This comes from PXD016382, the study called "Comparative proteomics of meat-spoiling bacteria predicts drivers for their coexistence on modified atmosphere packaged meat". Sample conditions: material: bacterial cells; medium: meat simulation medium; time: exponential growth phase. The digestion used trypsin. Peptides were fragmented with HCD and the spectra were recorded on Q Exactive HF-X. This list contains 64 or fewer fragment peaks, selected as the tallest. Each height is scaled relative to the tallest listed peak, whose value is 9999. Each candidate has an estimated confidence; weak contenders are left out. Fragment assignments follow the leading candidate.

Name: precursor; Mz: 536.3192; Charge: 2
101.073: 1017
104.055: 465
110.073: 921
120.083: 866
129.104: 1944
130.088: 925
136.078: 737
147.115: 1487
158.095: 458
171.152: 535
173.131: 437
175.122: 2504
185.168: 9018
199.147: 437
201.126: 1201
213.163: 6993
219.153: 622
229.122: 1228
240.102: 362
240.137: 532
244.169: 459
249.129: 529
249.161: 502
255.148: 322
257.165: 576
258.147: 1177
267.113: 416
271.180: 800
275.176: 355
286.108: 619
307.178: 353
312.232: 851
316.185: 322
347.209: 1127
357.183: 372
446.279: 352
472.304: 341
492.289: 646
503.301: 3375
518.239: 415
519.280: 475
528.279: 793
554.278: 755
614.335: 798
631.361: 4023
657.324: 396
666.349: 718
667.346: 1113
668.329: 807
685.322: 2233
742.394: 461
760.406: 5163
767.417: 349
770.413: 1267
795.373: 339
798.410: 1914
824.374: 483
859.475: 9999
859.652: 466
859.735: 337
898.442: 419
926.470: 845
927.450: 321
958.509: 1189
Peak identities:
175.122	y1
347.209	y3
446.279	y4
503.301	y5
631.361	y6
316.185	y6^2+
760.406	y7
859.475	y8
213.163	b2
312.232	b3
158.095	y1-NH3
614.335	y6-NH3
307.178	y6-H2O^2+
742.394	y7-H2O
185.168	a2
171.152	internal-VV-CO
173.131	internal-VT-CO
199.147	internal-VV
201.126	internal-VT
229.122	internal-VE
240.137	internal-GVT-H2O
258.147	internal-GVT
357.183	internal-VEQ
101.073	imm(Q)
Candidate sequences:
  IVVEQGVTAR, 99%
Elemental formula: C46H82N14O15
Theoretical neutral mass: 1070.6084 Da
Precursor error: +14.4 ppm
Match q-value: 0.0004
Order not fixed by the main ion series: I1-V2, T8-A9